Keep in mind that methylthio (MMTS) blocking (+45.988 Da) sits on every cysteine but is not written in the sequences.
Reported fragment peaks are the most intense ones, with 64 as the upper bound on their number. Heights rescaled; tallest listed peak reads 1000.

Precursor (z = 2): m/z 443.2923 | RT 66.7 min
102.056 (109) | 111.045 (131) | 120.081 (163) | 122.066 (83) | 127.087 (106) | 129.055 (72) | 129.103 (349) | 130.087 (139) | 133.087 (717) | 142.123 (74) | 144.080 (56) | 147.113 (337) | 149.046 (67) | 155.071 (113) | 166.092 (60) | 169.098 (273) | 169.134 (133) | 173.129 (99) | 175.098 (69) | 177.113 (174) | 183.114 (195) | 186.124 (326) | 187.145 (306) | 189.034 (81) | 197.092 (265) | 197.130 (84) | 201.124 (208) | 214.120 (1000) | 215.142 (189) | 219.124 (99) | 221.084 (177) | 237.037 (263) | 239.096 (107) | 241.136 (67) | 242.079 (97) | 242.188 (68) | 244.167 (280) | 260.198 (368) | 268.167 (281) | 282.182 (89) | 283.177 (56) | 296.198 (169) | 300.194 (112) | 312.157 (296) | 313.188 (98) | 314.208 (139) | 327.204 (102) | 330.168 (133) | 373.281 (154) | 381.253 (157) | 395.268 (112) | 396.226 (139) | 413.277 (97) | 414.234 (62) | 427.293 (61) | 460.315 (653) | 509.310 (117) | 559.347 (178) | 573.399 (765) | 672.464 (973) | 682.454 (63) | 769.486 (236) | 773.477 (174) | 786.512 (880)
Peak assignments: 147.113 -> y1; 260.198 -> y2; 373.281 -> y3; 460.315 -> y4; 573.399 -> y5; 672.464 -> y6; 786.512 -> y7; 214.120 -> b2; 313.188 -> b3; 129.103 -> y1-H2O; 130.087 -> y1-NH3; 242.188 -> y2-H2O; 769.486 -> y7-NH3; 197.092 -> b2-NH3; 186.124 -> a2; 173.129 -> internal-LS-CO; 183.114 -> internal-LS-H2O; 201.124 -> internal-LS; 282.182 -> internal-VLS-H2O; 296.198 -> internal-LSL-H2O; 300.194 -> internal-VLS; 314.208 -> internal-LSL; 327.204 -> internal-NVL; 413.277 -> internal-VLSL; 414.234 -> internal-NVLS; 427.293 -> internal-LSLL
Candidates, best first:
1. VNVLSLLK: 99%
PTMs: none
Elemental formula: C41H76N10O11
Precursor mass error: +0.6 ppm
Intensity explained: 58%
Source protein: Dol-P-Man:Man(7)GlcNAc(2)-PP-Dol alpha-1,6-mannosyltransferase (ALG12, P53730)
Species: Saccharomyces cerevisiae
Observed mass: 884.570 Da
Residues whose order the peaks leave open: none

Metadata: The sample was prepared from Saccharomyces cerevisiae. The sample: material: mitochondria; method: Orbitrap Exploris 480, DDA positive mode. Proteins were cut into peptides with trypsin.